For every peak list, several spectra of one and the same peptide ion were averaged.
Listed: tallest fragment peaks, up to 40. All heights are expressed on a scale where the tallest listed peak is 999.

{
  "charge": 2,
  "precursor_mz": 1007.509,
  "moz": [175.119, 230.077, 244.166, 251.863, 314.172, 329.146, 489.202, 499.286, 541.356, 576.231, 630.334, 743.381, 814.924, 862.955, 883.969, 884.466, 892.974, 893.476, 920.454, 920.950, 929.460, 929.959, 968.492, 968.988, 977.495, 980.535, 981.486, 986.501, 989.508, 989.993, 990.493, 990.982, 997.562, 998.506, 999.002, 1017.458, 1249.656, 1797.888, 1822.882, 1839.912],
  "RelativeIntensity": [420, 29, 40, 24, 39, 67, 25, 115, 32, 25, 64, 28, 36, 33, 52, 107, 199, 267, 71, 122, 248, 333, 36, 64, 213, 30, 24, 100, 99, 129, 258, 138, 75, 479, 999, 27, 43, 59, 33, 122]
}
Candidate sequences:
#1 NDVISPEFDENGRPLRR, probability 0.90
Mods: none; Elemental formula: C85H136N28O29; Source protein: tRNA (guanine-N(7)-)-methyltransferase (trmB, P0A8I5); Location: 3-19; Stretches of unproven order: N1-D2, I4-S5, P6-E7, F8-D9, E10-R13, P14-R16
Fragment matches:
y1: 175.119
b2: 230.077
b3: 329.146
internal PEFD: 489.202
y8 2+: 499.286
y4: 541.356
y10 2+: 630.334
y12 2+: 743.381
y15-H2O 2+: 883.969
y15-NH3 2+: 884.466
y15 2+: 892.974
y15 2+ iso1: 893.476
b16 2+: 920.454
b16 2+ iso1: 920.950
y8-NH3: 980.535
y8: 997.562
precursor-H2O 2+: 998.506
precursor-NH3 2+: 999.002
b9: 1017.458
b16-NH3: 1822.882
b16: 1839.912

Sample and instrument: The analysed material came from Escherichia coli. Ions fragmented via HCD.